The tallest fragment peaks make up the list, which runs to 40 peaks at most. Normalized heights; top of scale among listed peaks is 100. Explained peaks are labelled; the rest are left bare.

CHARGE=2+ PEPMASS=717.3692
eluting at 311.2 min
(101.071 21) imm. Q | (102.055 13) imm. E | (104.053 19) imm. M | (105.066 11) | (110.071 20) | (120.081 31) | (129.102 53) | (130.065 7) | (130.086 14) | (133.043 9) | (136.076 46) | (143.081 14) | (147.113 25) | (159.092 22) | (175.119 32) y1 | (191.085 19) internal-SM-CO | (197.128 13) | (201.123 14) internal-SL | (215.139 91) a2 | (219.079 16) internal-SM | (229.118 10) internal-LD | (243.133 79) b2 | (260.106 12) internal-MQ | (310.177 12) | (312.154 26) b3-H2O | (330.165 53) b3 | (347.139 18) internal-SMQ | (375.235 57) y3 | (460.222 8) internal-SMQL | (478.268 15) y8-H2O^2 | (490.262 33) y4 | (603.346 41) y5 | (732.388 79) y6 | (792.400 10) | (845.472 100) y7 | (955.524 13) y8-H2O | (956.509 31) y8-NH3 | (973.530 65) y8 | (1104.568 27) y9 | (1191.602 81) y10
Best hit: LESMQLELDSLR - 99%
Calculated monoisotopic mass: 1432.7232 Da; Error: +0.5 ppm; Backbone bonds with an ion: 9 of 11; Species: Homo sapiens; Precursor neutral mass: 1432.724 Da; Order not fixed by the main ion series: L1-E2, S10-L11

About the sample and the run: Species of origin: Homo sapiens. Digestion protease: trypsin. Fragmented using HCD.